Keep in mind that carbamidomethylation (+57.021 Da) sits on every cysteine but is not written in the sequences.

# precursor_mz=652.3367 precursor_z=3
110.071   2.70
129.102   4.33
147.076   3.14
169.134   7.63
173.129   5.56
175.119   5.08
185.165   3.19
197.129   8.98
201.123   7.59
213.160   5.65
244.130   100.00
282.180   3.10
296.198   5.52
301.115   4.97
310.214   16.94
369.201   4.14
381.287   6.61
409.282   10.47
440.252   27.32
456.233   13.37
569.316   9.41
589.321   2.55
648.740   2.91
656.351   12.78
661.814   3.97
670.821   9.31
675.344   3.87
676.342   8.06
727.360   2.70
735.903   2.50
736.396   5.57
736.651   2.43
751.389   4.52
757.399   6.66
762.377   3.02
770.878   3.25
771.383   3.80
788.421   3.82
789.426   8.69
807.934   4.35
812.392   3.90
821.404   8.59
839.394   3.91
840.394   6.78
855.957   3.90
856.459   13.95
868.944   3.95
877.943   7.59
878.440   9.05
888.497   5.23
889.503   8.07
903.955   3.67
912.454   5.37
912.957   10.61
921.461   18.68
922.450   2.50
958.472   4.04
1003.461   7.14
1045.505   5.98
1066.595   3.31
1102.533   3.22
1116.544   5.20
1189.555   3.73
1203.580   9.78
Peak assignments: y1 +R 175.12, y3 +GH 369.20, y4 +S 456.23, y5 +L 569.32, y6 +S 656.35, y7 +T 757.40, y9 +SN 958.47, y10 +S 1045.51, y11 +A 1116.54, y12 +S 1203.58, y13 2+ +H 670.82, y14 2+ +L 727.36, y15 2+ +S 770.88, y16 2+ +T 821.40, y17 2+ +L 877.94, y18 2+ +S 921.46, b2 +IS 201.12, y13-H2O 2+ 661.81, y16-H2O 2+ 812.39, y17-H2O 2+ 868.94, y18-H2O 2+ 912.45, y18-NH3 2+ 912.96, b3-H2O 296.20, a2 173.13, H immonium 110.07, y15 2+ M+1 771.38, y17 2+ M+1 878.44
Peptide candidates:
1. ISLTSLHSASSNTSLSGHR (99%)
PTMs: none; Calculated monoisotopic mass: 1953.9868 Da; Share of listed intensity explained: 37%; Bond coverage: 16 of 18; Protein match: SH3KBP1-binding protein 1 (SHKBP1, Q8TBC3); Order taken from the database: S11-N12, G17-H18

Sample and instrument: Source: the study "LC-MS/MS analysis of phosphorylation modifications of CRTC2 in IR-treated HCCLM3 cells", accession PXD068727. The sample under study is from Homo sapiens. Sample details: strain: HCCLM3; material: cells; treatment: ionizing irradiation; extract: CRTC2 pull-down, tryptic digest. Digestion enzyme: trypsin. Recorded with HCD fragmentation (instrument: Orbitrap Eclipse).